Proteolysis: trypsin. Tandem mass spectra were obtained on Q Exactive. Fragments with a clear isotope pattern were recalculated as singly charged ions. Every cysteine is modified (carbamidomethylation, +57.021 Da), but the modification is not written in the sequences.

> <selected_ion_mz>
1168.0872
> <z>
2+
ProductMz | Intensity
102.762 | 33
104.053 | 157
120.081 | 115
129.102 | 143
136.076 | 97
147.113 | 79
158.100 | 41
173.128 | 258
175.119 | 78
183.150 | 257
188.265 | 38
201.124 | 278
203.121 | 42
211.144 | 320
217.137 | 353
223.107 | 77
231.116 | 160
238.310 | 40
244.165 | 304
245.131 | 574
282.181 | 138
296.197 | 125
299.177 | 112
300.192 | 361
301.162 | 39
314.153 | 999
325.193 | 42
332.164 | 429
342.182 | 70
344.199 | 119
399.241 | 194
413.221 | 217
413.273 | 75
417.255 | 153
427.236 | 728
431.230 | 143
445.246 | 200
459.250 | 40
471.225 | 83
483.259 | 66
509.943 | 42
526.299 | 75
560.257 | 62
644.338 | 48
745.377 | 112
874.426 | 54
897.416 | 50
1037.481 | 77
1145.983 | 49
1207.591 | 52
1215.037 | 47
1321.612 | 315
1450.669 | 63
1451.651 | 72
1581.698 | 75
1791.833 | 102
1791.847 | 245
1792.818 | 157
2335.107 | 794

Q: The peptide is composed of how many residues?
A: Length: 24 residues.

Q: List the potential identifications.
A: MLSIVPLMEGGGLYETGAGGSAPK (0.99)

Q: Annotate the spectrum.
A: 147.113 (y1); 244.165 (y2); 459.250 (y5); 644.338 (y8); 745.377 (y9); 874.426 (y10); 1037.481 (y11); 1207.591 (y13); 1321.612 (y15); 1450.669 (y16); 1581.698 (y17); 1791.847 (y19); 245.131 (b2); 332.164 (b3); 445.246 (b4); 129.102 (y1-H2O); 314.153 (b3-H2O); 427.236 (b4-H2O); 526.299 (b5-H2O); 217.137 (a2); 173.128 (int. LS-CO); 183.150 (int. PL-CO); 201.124 (int. LS); 211.144 (int. PL); 282.181 (int. SIV-H2O); 300.192 (int. SIV); 342.182 (int. PLM); 413.273 (int. LSIV); 471.225 (int. PLME); 104.053 (Imm-M); 136.076 (Imm-Y)

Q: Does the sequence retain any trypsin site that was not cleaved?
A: There are none.

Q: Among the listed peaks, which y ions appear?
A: y1, y2, y5, y8, y9, y10, y11, y13, y15, y16, y17 and y19.

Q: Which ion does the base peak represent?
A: m/z 314.153 is assigned as b3-H2O, that is, the first 3 residues (MLS), charge 1+ after loss of water.

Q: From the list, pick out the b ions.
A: b2, b3 and b4.